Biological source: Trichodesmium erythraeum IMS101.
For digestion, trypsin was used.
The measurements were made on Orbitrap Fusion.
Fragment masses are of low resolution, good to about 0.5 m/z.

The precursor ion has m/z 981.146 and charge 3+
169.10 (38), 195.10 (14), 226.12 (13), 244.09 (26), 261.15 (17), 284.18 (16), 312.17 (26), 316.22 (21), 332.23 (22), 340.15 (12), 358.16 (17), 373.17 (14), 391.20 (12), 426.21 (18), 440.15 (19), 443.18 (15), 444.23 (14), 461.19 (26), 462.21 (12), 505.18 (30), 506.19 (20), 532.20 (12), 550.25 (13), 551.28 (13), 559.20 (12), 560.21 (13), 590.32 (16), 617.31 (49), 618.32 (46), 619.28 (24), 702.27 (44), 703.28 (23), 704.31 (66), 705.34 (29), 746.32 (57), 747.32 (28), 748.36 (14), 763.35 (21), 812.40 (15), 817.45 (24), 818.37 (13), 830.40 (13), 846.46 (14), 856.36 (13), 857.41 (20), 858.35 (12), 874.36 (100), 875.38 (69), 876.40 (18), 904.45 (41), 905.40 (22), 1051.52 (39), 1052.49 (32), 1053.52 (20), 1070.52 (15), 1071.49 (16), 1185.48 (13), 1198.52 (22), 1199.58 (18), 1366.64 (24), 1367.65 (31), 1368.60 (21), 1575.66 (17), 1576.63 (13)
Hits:
  HGYFLQQPVDQFDPAFFSISGVEANK: confident
Calculated mass: 2940.4083 Da | Matched intensity: 58% | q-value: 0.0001 | Protein's organism: Trichodesmium erythraeum | Measured neutral mass: 2940.416 Da | Residues whose order the peaks leave open: H1-G2, L5-Q6, P8-V9, Q11-D13, P14-A15, N25-K26
Ion assignments:
  195.10 b2
  261.15 y2
  332.23 y3
  340.15 b3-H2O
  358.16 b3
  443.18 y4-H2O
  461.19 y4
  505.18 b4
  560.21 y5
  617.31 y6
  704.31 y7
  705.34 y7 isotope
  746.32 b6
  747.32 b6 isotope
  817.45 y8
  818.37 y8 isotope
  856.36 b7-H2O
  857.41 b7-NH3
  858.35 b7-NH3 isotope
  874.36 b7
  875.38 b7 isotope
  904.45 y9
  905.40 y9 isotope
  1051.52 y10
  1052.49 y10 isotope
  1070.52 b9
  1185.48 b10
  1198.52 y11
  1199.58 y11 isotope
  1366.64 y13
  1575.66 b13
  1576.63 b13 isotope